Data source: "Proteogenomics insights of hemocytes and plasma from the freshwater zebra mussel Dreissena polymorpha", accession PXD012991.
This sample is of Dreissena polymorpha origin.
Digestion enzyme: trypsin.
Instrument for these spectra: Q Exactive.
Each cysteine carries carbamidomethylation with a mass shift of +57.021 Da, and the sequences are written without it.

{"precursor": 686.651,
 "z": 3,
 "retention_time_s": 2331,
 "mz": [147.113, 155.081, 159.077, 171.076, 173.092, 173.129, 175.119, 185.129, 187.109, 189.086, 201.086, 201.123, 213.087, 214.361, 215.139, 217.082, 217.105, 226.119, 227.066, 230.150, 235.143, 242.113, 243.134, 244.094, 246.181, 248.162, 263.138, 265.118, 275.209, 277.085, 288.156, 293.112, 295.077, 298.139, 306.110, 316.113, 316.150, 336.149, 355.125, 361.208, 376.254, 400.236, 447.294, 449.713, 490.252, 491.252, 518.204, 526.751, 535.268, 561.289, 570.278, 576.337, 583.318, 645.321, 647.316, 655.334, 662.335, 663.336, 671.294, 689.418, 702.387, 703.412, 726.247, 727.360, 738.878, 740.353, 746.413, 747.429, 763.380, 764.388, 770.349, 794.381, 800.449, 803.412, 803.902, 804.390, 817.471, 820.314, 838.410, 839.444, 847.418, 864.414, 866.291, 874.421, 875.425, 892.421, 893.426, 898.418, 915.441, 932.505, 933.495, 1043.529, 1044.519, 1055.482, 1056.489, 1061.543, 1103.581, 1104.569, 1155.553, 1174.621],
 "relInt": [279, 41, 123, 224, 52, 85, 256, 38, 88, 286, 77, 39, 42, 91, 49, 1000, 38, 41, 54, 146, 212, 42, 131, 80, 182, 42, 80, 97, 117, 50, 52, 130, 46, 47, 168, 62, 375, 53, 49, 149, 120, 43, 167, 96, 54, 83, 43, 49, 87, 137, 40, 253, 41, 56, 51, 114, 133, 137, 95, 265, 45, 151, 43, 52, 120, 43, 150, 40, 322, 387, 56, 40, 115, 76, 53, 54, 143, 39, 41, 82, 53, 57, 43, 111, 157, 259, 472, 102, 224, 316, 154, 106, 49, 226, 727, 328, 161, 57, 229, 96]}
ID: SAM[+15.9949]M[+15.9949]EGSGTLEDQLEATKK, 99%
Backbone bonds with an ion: 15 of 18; Species: Dreissena polymorpha; Measured neutral mass: 2056.931 Da; Order taken from the database: S1-A2, G6-S7, G8-T9
Assigned peaks: 147.11 -> y1, 159.08 -> b2, 242.11 -> b3-CH4SO, 275.21 -> y2, 306.11 -> b3, 376.25 -> y3, 400.24 -> y7-H2O(2+), 447.29 -> y4, 576.34 -> y5, 689.42 -> y6, 726.25 -> b7, 738.88 -> y14(2+), 794.38 -> y15-H2O(2+), 800.45 -> y7-NH3, 803.41 -> y15(2+), 817.47 -> y7, 820.31 -> b9-CH4SO, 866.29 -> b9-H2O, 932.51 -> y8, 1043.53 -> y9-H2O, 1044.52 -> y9-NH3, 1061.54 -> y9, 1174.62 -> y10
Probably co-isolated: TDVYETTAEDVK, charge 2, m/z 685.82; its peaks: 217.08 -> b2, 246.18 -> y2, 316.15 -> b3, 361.21 -> y3, 490.25 -> y4, 561.29 -> y5, 662.34 -> y6, 763.38 -> y7, 892.42 -> y8, 1055.48 -> y9